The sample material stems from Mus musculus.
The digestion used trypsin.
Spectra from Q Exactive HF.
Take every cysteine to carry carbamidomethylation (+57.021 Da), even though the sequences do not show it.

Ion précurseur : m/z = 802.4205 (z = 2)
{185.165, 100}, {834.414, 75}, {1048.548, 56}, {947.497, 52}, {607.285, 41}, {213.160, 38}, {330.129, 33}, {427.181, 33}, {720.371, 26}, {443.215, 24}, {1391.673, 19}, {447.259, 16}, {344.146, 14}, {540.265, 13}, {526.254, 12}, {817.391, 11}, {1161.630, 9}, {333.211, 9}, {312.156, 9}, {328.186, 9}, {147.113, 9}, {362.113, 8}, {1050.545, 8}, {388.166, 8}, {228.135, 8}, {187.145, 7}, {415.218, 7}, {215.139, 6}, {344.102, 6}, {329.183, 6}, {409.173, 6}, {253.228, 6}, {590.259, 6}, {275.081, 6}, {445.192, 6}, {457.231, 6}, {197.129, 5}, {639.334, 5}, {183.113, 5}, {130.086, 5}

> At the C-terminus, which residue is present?
Lysine (K)

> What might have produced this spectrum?
IVDDLTINLCNSVK
Certainty: almost certain
Other possibilities: -

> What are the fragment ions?
mz,ion
130.086,y1-NH3
147.113,y1
185.165,a2
187.145,internal LT-CO
197.129,internal LT-H2O
213.160,b2
215.139,internal LT
228.135,internal IN
275.081,internal CN
328.186,b3
329.183,internal TIN
330.129,internal VDD
333.211,y3
344.102,internal CNS-H2O
344.146,internal DDL
362.113,internal CNS
388.166,internal NLC
415.218,a4
443.215,b4
445.192,internal DDLT
447.259,y4
590.259,y5-NH3
607.285,y5
639.334,b6-H2O
720.371,y6
817.391,y7-NH3
834.414,y7
947.497,y8
1048.548,y9
1161.630,y10
1391.673,y12

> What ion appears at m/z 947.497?
At m/z 947.497: y8, corresponding to the last 8 residues (INLCNSVK), charge 1+.